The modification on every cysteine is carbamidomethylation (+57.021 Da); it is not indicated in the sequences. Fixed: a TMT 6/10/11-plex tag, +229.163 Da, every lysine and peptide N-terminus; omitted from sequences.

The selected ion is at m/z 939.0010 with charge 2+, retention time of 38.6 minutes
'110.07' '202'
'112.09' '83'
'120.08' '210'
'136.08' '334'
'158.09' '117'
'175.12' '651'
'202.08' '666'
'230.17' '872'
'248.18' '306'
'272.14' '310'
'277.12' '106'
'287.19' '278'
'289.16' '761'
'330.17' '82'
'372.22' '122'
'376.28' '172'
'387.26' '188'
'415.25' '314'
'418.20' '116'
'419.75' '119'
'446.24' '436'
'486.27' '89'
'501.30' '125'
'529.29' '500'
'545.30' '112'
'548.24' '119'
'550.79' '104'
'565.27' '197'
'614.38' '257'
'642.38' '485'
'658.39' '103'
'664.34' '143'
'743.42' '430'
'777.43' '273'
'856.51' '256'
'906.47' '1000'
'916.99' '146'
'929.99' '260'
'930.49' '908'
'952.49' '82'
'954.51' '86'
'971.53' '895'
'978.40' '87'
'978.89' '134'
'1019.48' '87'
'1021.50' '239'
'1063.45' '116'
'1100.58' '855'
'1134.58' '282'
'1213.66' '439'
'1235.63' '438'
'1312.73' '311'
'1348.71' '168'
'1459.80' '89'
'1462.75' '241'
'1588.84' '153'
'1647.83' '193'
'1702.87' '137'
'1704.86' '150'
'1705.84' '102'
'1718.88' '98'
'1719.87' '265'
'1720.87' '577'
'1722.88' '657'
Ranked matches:
* GQNLTLDEIVFENR - near certain, 99%
Mods: only the fixed ones
Formula: C79[13C]4H134N21[15N]O27
Matched intensity: 70%
Bond coverage: 13 of 13
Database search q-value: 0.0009
Measured neutral mass: 1875.987 Da
Termini: one end was not made by the enzyme
Assigned peaks: 906.47 (y7) | 930.49 (precursor-NH3²⁺) | 971.53 (b7) | 230.17 (intact tag) | 1100.58 (b8) | 289.16 (y2) | 175.12 (y1) | 529.29 (b3) | 642.38 (b4) | 1213.66 (b9) | 1235.63 (y10) | 743.42 (b5) | 415.25 (b2) | 1312.73 (b10) | 272.14 (y2-NH3) | 1134.58 (y9) | 287.19 (b1) | 777.43 (y6) | 929.99 (precursor-H2O²⁺) | 614.38 (a4) | 856.51 (b6) | 1462.75 (y12) | 1021.50 (y8) | 120.08 (Imm-F) | 565.27 (y4) | 387.26 (a2) | 1348.71 (y11) | 1588.84 (b12) | 664.34 (y5) | 501.30 (a3) | 548.24 (y4-NH3) | 158.09 (y1-NH3) | 418.20 (y3) | 277.12 (internal FE) | 1459.80 (b11) | 954.51 (b7-NH3) | 112.09 (Imm-R-NH3) | 330.17 (internal TLD)

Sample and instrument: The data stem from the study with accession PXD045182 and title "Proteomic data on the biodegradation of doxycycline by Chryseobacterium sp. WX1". The biological source of the sample is Chryseobacterium sp. P567. Conditions of this sample: strain: WX1; material: cells; time: 24 h; medium: doxycycline degradation medium. The digest was prepared with trypsin. The instrument was Orbitrap Exploris 480, and the fragmentation method was HCD.